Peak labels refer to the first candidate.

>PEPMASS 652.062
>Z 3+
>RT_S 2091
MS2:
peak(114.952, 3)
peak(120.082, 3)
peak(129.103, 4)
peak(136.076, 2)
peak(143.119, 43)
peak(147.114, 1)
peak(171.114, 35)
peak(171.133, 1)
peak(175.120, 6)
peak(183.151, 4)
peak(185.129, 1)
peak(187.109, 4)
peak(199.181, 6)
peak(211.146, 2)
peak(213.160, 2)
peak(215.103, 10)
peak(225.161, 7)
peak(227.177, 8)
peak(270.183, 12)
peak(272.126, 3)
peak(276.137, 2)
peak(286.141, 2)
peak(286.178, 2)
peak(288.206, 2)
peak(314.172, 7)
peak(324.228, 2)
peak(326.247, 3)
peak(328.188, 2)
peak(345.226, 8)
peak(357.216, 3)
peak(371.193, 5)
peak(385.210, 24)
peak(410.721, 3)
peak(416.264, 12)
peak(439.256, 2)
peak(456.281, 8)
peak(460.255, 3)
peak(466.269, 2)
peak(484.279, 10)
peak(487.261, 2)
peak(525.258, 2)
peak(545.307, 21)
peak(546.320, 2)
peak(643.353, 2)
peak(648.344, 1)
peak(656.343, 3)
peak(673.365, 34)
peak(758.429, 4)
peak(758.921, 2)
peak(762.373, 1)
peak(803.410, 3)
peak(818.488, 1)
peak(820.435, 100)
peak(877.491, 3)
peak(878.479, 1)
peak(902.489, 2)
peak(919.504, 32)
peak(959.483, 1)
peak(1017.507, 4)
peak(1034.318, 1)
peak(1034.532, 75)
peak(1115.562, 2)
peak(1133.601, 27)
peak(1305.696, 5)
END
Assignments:
| m/z | ion |
|---|---|
| 147.114 | y_1 |
| 758.429 | y_13(2+) |
| 227.177 | b_2 |
| 326.247 | b_3 |
| 129.103 | y_1-18 |
| 357.216 | y_3-18 |
| 199.181 | a_2 |
| 136.076 | immonium Y |
Putative peptide: IIVLPIPYNLKVSEEVK, probability 0.90
Mods: none | Molecular formula: C93H156N20O25 | Intensity explained: 5% | Backbone bonds with an ion: 4 of 16 | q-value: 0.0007 | Protein match: PrkA serine protein kinase C-terminal domain (DEACI_1900, A0A8S0XBH5) | Organism: Acididesulfobacillus acetoxydans | Observed mass: 1953.164 Da | Stretches of unproven order: P5-V16
Another precursor seems to contribute: GIVDVFQEAGLR [z=2] - b_2 171.114, y_1 175.120, b_3 270.183, y_2 288.206, y_3 345.226, b_4 385.210, y_4 416.264, b_5 484.279, y_5 545.307, y_6 673.365, y_7 820.435, y_8 919.504, y_9 1034.532, y_10 1133.601

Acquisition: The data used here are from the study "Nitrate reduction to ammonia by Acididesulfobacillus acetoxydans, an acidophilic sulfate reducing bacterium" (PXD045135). Material from Acididesulfobacillus acetoxydans was analysed. Sample details: strain: DSM 29876; material: cells; medium: anoxic basal medium with glycerol and yeast extract; time: mid-exponential phase; treatment: nitrate as electron acceptor (20 mM nitrate). Proteins were cut into peptides with trypsin. Recorded with HCD fragmentation (instrument: Orbitrap Exploris 480).